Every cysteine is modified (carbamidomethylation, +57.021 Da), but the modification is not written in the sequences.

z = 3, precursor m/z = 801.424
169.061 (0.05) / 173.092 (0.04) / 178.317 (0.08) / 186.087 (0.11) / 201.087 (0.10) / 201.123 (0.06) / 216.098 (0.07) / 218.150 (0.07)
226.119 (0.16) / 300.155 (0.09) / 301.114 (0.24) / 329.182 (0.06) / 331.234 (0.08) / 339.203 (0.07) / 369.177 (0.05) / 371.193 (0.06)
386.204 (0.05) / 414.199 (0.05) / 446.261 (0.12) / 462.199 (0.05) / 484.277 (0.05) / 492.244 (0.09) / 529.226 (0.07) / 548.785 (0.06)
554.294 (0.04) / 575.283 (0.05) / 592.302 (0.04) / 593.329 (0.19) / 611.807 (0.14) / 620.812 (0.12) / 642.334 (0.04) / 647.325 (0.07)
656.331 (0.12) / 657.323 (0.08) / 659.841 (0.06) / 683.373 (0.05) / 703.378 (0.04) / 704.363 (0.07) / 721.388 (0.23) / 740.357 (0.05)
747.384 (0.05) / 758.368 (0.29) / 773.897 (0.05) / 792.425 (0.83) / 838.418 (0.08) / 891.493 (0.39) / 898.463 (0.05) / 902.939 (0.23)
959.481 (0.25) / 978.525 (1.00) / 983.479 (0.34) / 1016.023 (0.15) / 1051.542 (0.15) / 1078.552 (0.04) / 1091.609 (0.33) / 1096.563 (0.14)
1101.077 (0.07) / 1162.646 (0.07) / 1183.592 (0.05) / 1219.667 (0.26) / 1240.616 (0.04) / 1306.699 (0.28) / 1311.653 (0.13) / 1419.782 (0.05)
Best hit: ANDLDKTPQISGALSVAQFDLAK - 0.99
Modified residues: none
Calculated monoisotopic mass: 2401.2489 Da
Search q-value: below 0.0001
Ions assigned: 169.061 b2-NH3; 186.087 b2; 201.123 y2-NH3; 216.098 int. SGA; 218.150 y2; 226.119 int. PQ; 300.155 int. DLA; 301.114 b3; 329.182 int. QIS; 331.234 y3; 339.203 int. PQI; 386.204 a4; 414.199 b4; 446.261 y4; 462.199 int. AQFD; 492.244 b9++; 529.226 b5; 548.785 b10++; 554.294 int. PQISGA; 592.302 b11++; 593.329 y5; 611.807 b12-H2O++; 620.812 b12++; 647.325 b13-H2O++; 656.331 b13++; 657.323 b6; 703.378 y6-H2O; 704.363 y6-NH3; 721.388 y6; 740.357 b7-H2O; 747.384 b15-H2O++; 758.368 b7; 792.425 y7; 891.493 y8; 978.525 y9; 983.479 b9; 1078.552 b10-H2O; 1091.609 y10; 1096.563 b10; 1162.646 y11; 1183.592 b11; 1219.667 y12; 1240.616 b12; 1306.699 y13; 1311.653 b13; 1419.782 y14

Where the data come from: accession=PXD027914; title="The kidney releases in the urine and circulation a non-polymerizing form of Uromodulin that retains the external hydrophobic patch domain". Recorded for this sample: organism: Homo sapiens; method: Orbitrap Fusion Lumos, trypsin digest, EThcD. Peptides were generated by digestion with trypsin. How were the ions fragmented? By HCD.